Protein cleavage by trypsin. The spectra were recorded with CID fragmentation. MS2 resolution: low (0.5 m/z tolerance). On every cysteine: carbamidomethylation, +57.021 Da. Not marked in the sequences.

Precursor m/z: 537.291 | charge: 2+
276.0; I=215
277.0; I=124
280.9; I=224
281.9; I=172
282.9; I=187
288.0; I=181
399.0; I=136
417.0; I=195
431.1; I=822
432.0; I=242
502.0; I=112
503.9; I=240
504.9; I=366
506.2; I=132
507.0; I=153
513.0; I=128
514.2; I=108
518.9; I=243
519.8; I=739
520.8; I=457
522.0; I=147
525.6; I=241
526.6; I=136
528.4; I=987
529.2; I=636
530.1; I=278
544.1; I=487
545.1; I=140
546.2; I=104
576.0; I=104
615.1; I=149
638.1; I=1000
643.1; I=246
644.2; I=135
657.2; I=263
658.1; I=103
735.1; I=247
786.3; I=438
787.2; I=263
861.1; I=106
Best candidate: WTEIIGQAR
Match confidence: 0.99
Runners-up: none found
Mods: none; Share of listed intensity explained: 41%; Bond coverage: 4 of 8; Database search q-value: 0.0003; Observed mass: 1072.567 Da
Peak assignments: 288.0 -> b2; 399.0 -> b3-H2O; 417.0 -> b3; 431.1 -> y4; 432.0 -> y4 M+1; 528.4 -> parent-H2O 2+; 544.1 -> y5; 545.1 -> y5 M+1; 643.1 -> b5; 644.2 -> b5 M+1; 657.2 -> y6; 658.1 -> y6 M+1; 786.3 -> y7; 787.2 -> y7 M+1